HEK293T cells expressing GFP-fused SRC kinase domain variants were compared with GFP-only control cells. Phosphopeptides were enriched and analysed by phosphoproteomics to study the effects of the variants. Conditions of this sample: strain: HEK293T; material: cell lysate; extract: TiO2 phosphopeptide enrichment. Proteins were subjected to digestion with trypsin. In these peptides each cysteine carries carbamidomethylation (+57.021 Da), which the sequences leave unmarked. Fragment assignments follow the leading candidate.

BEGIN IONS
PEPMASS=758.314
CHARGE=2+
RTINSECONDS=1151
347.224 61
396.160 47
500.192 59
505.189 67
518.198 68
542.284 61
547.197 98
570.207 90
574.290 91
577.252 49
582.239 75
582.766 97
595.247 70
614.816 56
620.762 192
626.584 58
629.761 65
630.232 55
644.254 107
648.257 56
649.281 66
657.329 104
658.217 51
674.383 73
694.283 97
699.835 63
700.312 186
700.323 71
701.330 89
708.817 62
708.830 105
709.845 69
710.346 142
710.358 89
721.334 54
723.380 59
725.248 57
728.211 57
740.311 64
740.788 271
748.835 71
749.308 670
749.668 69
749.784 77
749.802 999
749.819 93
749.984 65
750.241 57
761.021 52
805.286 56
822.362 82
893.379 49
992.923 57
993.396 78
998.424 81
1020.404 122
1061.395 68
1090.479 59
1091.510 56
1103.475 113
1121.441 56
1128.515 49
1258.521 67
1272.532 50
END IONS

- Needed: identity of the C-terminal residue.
  K (lysine).

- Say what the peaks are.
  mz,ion
749.802,precursor-NH3++
749.308,precursor-H2O++
620.762,y9-H2O++
1020.404,y7
694.283,y10++
998.424,b8
518.198,y3
1258.521,y9
629.761,y9++
500.192,y3-H2O
1121.441,y8

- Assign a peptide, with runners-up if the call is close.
  QEHTELMEQY[Phospho]K
How sure: high, 99%

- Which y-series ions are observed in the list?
  y3, y7, y8, y9 and y10.

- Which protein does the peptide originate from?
  Calcium-binding and coiled-coil domain-containing protein 1 (CALCOCO1, Q9P1Z2), residues 193 to 203.